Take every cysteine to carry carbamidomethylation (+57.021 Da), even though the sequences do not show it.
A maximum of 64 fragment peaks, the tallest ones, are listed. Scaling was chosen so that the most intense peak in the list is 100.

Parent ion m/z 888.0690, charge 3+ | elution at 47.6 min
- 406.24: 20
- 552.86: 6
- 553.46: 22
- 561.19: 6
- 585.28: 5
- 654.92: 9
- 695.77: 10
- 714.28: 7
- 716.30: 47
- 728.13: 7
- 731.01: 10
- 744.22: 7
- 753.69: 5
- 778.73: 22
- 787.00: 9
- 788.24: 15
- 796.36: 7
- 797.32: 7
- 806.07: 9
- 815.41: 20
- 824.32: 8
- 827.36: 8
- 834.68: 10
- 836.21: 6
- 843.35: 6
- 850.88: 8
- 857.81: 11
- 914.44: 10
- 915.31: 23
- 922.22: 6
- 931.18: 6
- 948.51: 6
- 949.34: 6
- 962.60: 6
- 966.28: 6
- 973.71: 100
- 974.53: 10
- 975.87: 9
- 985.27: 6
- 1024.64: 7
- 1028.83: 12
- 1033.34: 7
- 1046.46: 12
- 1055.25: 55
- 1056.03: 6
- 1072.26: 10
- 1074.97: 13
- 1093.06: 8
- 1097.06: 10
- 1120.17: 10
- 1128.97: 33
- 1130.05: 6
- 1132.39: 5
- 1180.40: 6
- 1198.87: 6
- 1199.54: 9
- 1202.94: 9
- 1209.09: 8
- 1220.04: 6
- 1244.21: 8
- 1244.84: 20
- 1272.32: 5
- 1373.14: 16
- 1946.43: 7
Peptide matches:
- SSSTAYMQLSSLTSEDSAVYFCAR picked at isotope +1: weak
- SSSTAYMQ(deam)LSSLTSEDSAVYFCAR: very weak
- SSSTAYM(ox)LLSSLTSEDSAVYFCAR: very weak
Assigned peaks for the leading candidate: 973.71 b19++ or y8, 1055.25 b20++, 716.30 y5, 1128.97 b21++, 778.73 b15-H2O++, 553.46 y4, 815.41 y6, 406.24 y3, 1046.46 b20-H2O++ or b20-NH3++, 1199.54 y10-H2O or b22-H2O++, 1033.34 y18++

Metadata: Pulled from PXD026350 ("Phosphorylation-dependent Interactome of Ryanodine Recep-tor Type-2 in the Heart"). Species: Mus musculus. The sample: material: heart ventricle lysate. Cleaved with trypsin. The mass spectrometer used was LTQ Orbitrap Discovery, with CID as the fragmentation method. Fragment m/z values are accurate only to about 0.5.